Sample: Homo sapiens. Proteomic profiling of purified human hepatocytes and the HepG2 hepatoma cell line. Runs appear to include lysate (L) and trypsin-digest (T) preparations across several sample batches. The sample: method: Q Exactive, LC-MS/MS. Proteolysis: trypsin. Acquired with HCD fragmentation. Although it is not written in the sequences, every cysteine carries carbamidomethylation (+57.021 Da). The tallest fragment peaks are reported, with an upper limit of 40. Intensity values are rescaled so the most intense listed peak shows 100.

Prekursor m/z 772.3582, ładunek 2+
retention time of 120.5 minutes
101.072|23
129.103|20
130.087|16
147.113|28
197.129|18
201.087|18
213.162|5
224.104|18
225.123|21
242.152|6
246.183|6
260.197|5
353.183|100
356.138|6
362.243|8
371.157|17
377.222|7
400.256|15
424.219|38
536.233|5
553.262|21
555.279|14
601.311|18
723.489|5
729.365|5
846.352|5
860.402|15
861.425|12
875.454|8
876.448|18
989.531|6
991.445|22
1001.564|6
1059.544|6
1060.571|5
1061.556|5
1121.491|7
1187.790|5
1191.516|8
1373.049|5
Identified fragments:
- 147.113: y_1
- 246.183: y_2
- 377.222: y_3
- 601.311: y_5
- 729.365: y_6
- 860.402: y_7
- 991.445: y_8
- 1191.516: y_10
- 225.123: b_2
- 353.183: b_3
- 424.219: b_4
- 553.262: b_5
- 129.103: y_1-H2O
- 130.087: y_1-NH3
- 536.233: b_5-NH3
- 197.129: a_2
- 201.087: internal AE
- 242.152: internal LQ
- 356.138: internal SHM
- 101.072: imm(Q)
Peptide matches:
1. [Gln->pyro-Glu]-QLQAEMMQSHMVK: 99%
Elemental formula: C64H106N18O20S3
Theoretical neutral mass: 1542.6993 Da
Error: +1.7 ppm
Matched intensity: 70%
Backbone bonds with an ion: 10 of 12
Taxon: Homo sapiens
Observed mass: 1542.702 Da
Residues whose order the peaks leave open: Q1-L2, S9-H10